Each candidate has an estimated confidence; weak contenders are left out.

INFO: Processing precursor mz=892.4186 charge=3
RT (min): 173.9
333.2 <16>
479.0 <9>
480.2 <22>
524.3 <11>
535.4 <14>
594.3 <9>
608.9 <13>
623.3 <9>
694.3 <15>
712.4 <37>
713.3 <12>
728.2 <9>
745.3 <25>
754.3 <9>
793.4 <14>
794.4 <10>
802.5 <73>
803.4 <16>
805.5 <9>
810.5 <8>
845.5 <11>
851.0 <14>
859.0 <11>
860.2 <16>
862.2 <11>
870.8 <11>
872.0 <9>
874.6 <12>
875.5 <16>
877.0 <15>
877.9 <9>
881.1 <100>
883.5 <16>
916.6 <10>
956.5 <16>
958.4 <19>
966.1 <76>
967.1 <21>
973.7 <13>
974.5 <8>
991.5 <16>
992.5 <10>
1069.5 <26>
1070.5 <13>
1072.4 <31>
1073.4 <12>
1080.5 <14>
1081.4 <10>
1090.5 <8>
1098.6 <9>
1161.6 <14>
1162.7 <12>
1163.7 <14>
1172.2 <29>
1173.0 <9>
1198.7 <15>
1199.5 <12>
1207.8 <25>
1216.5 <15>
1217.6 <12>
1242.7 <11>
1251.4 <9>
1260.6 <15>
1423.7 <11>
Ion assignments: 333.2 y3, 480.2 y4, 594.3 y5, 745.3 y6, 958.4 y8, 1072.4 y9, 712.4 b4, 956.5 b6, 1069.5 b7, 802.5 b11++, 916.6 b13++, 966.1 b14++, 1098.6 b16++, 1172.2 b17++, 1207.8 b18++, 728.2 y6-NH3, 694.3 b4-H2O, 793.4 b11-H2O++, 713.3 b4 isotope, 1070.5 b7 isotope, 1073.4 y9 isotope
Possible sequences:
1. [TMT6plex]-FSTM[Oxidation]PFLFC[Carbamidomethyl]NINNVC[Trioxidation]NFASR: 0.90
Mods: a TMT 6/10/11-plex tag on the N-terminus, oxidation on M4, carbamidomethylation on C9 and trioxidation on C15
Calculated monoisotopic mass: 2674.2181 Da
Error: +5.9 ppm
Matched intensity: 45%
From protein: Collagen alpha-1(IV) chain (COL4A1, P02462)
Position in protein: 1497-1516
Protein's organism: Homo sapiens

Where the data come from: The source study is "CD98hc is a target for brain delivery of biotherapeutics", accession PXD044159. Species of origin: Homo sapiens. The enzyme used for digestion was trypsin. Acquisition: CID on Orbitrap Fusion. MS2 resolution: low (0.5 m/z tolerance).